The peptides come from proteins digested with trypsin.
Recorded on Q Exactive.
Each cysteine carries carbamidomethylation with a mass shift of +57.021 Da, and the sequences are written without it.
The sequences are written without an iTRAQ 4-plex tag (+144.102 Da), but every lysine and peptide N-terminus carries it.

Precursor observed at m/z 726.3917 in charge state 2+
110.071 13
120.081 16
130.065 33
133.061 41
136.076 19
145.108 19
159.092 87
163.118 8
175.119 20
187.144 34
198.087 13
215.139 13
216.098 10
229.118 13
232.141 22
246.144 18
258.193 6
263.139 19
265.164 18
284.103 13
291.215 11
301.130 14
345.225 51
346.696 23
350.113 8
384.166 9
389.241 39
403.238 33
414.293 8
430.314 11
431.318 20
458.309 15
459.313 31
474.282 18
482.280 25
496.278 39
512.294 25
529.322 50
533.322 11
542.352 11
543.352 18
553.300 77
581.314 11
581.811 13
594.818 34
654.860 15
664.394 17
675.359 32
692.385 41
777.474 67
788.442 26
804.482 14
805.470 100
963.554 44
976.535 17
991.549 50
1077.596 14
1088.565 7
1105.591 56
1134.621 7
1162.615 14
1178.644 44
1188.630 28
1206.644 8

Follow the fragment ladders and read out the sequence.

The precursor sits at m/z 726.3917 with charge 2+, so the neutral mass is 1450.769 Da.

For the b series, read from the N-terminus and start from a proton (1.007):
b1 258.193: +257.186 = L/I with the terminal +144.10
b2 414.293: +156.100 = R
b3 529.322: +115.029 = D
b4 692.385: +163.063 = Y
b5 805.470: +113.085 = L/I
b6 991.549: +186.079 = W
b7 1105.591: +114.042 = N
b8 1206.644: +101.053 = T
Remainder from the last b ion to MH+ minus water: 227.12 = a gap that may be A + R, or L/I + N, or Q + V (this step gives no order)

Sequence with mass gaps: LRDYLWNT[227.12 Da]. Mass does not tell L from I, so L stands for either.

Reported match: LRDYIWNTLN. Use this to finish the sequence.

LN weighs 227.127, for the gap of 227.12.
The peptide's calculated mass is 1450.769 Da.

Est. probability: 0.99
Explained peaks:
  133.061 y1
  246.144 y2
  258.193 b1
  414.293 b2
  529.322 b3
  692.385 b4
  805.470 b5
  403.238 b5^2+
  991.549 b6
  496.278 b6^2+
  1105.591 b7
  553.300 b7^2+
  1206.644 b8
  229.118 y2-NH3
  512.294 b3-NH3
  675.359 b4-NH3
  788.442 b5-NH3
  1088.565 b7-NH3
  1188.630 b8-H2O
  594.818 b8-H2O^2+
  664.394 a4
  777.474 a5
  963.554 a6
  1077.596 a7
  1178.644 a8
  187.144 int(TL-CO)
  198.087 int(NT-H2O)
  215.139 int(TL)
  216.098 int(NT)
  301.130 int(WN)
  136.076 imm Y
  159.092 imm W
  145.108 whole tag